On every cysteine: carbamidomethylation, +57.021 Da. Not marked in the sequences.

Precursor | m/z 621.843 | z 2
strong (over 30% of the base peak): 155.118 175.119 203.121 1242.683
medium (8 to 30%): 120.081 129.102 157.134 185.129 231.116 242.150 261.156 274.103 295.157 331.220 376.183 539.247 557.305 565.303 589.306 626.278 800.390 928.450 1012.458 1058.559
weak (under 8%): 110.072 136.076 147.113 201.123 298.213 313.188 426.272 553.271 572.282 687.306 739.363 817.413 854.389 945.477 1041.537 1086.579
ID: LALQLDEERR
Match probability: 99%
Mods: none | Theoretical neutral mass: 1241.6728 Da | Explained intensity: 47% | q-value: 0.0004
Interpreted peaks:
157.134: a2
175.119: y1
185.129: b2
298.213: b3
313.188: int ALQ
331.220: y2
426.272: b4
565.303: y9²⁺
572.282: y4-NH3
589.306: y4
687.306: y5-NH3
800.390: y6-NH3
817.413: y6
928.450: y7-NH3
945.477: y7
1041.537: y8-NH3
1058.559: y8
1242.683: parent

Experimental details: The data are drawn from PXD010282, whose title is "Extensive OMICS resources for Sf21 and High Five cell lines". The study's record names Spodoptera frugiperda and Trichoplusia ni. Experimental condition: strain: Sf21; material: cells; extract: tryptic peptides, high pH reversed-phase prefractionated; method: MaxQuant Andromeda peak list, HCD FTMS. The sample was digested using trypsin. Where isotope peaks gave a fragment's charge, it was converted to its singly charged m/z.